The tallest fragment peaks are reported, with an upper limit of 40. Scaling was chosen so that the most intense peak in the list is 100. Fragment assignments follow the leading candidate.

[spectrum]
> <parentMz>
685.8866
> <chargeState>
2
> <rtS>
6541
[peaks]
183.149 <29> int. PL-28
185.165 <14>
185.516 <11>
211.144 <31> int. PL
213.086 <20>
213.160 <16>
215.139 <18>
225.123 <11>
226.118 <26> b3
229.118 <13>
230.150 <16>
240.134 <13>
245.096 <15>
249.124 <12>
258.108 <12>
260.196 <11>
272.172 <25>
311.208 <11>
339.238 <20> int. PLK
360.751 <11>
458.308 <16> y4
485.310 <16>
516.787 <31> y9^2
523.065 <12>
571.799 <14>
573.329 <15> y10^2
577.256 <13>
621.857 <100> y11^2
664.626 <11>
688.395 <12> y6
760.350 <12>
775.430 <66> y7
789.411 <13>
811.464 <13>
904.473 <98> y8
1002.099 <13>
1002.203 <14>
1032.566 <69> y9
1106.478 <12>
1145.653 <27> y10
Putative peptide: GAPLKESTEGIIR
How sure: 0.99
Error: +1.5 ppm; Share of listed intensity explained: 59%; Bond coverage: 7 of 12; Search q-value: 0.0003; Protein: START domain-containing protein (CT1170, Q8KD84); Precursor neutral mass: 1369.759 Da; Peptide ends: one end was not made by the enzyme; Order not fixed by the main ion series: G1-A2, T8-E9, G10-R13

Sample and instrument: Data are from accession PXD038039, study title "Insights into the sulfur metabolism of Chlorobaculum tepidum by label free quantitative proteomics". Source species: Chlorobaculum tepidum TLS. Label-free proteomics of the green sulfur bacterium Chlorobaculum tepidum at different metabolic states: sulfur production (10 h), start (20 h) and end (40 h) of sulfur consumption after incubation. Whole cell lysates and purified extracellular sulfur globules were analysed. Conditions of this sample: material: whole cell lysate; time: 40 hours post incubation. Protein digestion was performed with trypsin. Fragmentation method: HCD.